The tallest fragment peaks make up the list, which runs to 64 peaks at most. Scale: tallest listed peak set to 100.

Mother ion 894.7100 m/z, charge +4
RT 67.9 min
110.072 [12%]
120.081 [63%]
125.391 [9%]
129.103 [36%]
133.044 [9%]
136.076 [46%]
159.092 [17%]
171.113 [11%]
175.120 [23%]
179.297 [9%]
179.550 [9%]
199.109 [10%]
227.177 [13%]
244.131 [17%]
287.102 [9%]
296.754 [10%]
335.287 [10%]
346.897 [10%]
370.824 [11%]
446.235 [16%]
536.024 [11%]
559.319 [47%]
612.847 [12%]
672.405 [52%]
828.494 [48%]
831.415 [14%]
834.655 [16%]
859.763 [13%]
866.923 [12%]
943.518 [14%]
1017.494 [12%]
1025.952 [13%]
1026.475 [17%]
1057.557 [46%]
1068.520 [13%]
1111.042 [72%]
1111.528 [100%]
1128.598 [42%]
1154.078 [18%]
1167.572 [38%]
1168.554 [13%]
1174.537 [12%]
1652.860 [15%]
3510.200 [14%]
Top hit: RLYQVEYAMEAIGHAGTC(cam)LGILANDGVLLAAER at M+1, very likely, 90%
Taxon: Homo sapiens
Precursor neutral mass: 3574.811 Da (M+1 peak)
Order not shown by the fragments: R1-H14, G16-G20, G26-V27, A30-E32
Identified fragments: 175.120 y1; 446.235 y4; 559.319 y5; 672.405 y6; 828.494 y8; 943.518 y9; 1057.557 y10; 1128.598 y11; 831.415 b14²⁺; 866.923 b15²⁺; 1111.042 b20²⁺; 1167.572 b21²⁺; 171.113 int IG; 227.177 int IL; 110.072 imm. H; 133.044 imm. C(cam); 136.076 imm. Y

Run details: Sample origin: Homo sapiens. Experimental condition: material: ejaculated spermatozoa. Precursor fragmentation: HCD.